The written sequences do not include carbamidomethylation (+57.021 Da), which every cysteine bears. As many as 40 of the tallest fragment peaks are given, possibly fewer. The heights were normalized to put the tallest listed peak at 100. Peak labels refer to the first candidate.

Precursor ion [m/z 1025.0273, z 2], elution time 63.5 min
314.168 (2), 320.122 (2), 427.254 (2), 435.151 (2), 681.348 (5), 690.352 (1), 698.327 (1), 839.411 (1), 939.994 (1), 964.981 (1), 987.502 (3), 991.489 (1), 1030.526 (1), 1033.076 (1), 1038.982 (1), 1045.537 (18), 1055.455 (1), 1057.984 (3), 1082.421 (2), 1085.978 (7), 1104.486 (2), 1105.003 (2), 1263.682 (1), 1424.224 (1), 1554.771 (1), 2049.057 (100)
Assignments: y11 = 1263.682, y18 2+ = 939.994, prec = 2049.057
Sequence: VAVDTGN(deam)GAAYLTTPELLSR, low

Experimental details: The analysed material came from Cuniculiplasma divulgatum. Experimental condition: strain: S5 (JCM 30642T); material: cells; medium: modified DSMZ medium 88. The digest was prepared with trypsin.